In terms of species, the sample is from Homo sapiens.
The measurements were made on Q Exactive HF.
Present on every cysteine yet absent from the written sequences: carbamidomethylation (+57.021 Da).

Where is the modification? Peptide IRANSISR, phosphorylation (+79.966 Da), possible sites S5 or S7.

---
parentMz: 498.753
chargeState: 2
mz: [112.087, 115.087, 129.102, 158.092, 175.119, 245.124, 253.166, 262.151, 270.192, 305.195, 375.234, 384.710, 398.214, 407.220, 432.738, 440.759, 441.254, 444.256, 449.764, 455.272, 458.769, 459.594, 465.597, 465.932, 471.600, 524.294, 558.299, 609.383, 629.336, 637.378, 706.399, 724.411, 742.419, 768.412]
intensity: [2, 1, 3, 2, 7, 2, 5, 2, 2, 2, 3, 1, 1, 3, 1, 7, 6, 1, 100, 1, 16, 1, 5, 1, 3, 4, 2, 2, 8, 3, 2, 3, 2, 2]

When tested against y2 at 262.151 and y3 at 375.234, the placement at S5 holds and the placement at S7 does not. S5 carries the modification: IRANS[+79.9663]ISR.

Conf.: 0.99
Assigned peaks: R-NH3 immonium 112.087 | y1-NH3 158.092 | y1 175.119 | y2-NH3 245.124 | b2-NH3 253.166 | y2 262.151 | b2 270.192 | y3 375.234 | y4-H3PO4 444.256 | precursor-H3PO4 2+ 449.764 | b4 455.272 | b5-H3PO4 524.294 | y5-H3PO4 558.299 | y6-H3PO4 629.336 | b6-H3PO4 637.378 | b7-H3PO4 724.411